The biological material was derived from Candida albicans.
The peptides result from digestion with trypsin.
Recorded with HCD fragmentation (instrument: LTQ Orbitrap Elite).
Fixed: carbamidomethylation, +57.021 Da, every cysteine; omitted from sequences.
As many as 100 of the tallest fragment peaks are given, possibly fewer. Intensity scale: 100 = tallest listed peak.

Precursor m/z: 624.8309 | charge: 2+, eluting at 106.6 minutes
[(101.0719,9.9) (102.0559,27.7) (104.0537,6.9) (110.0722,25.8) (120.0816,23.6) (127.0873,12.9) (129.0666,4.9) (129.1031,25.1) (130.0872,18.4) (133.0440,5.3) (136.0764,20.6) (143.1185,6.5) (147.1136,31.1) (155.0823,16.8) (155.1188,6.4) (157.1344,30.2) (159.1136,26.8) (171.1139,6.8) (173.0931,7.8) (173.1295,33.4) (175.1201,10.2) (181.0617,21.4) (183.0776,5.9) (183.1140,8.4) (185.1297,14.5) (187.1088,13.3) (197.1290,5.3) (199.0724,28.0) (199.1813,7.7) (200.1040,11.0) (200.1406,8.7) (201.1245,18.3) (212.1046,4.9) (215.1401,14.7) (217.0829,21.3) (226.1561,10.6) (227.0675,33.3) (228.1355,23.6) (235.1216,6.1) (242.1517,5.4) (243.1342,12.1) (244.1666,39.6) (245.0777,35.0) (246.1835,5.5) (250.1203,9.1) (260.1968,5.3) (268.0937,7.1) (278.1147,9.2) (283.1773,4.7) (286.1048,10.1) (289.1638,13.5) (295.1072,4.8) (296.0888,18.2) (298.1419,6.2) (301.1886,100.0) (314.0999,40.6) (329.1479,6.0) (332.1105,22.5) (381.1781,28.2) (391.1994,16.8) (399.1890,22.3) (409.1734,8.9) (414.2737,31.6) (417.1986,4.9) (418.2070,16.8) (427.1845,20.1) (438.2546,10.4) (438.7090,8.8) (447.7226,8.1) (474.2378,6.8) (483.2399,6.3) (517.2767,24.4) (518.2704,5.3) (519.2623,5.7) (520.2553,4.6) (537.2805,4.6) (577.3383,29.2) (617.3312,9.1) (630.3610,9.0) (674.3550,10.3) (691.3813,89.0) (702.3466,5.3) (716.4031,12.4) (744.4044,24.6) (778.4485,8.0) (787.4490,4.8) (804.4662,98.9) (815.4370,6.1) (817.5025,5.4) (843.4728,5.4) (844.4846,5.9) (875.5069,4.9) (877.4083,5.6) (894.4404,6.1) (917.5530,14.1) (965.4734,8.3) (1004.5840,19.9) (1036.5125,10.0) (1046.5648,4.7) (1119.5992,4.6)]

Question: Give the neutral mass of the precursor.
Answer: 1247.647 Da, i.e. (m/z − 1.00728) × 2.

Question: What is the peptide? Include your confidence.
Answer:
1. EDSLLNYLGPK [confident]

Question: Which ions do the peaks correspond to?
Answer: 147.1136 y1, 244.1666 y2, 301.1886 y3, 414.2737 y4, 577.3383 y5, 691.3813 y6, 804.4662 y7, 917.5530 y8, 1004.5840 y9, 245.0777 b2, 332.1105 b3, 129.1031 y1-18, 130.0872 y1-17, 226.1561 y2-18, 283.1773 y3-18, 674.3550 y6-17, 227.0675 b2-18, 314.0999 b3-18, 427.1845 b4-18, 102.0559 a1, 217.0829 a2, 127.0873 GP-28 internal, 143.1185 LG-28 internal, 155.0823 GP internal, 171.1139 LG internal, 173.1295 SL-28 internal, 183.1140 SL-18 internal, 200.1406 LN-28 internal, 201.1245 SL internal, 228.1355 LN internal, 250.1203 NY-28 internal, 278.1147 NY internal, 391.1994 LNY internal, 136.0764 immonium Y

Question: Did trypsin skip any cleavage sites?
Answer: Missed sites: 0.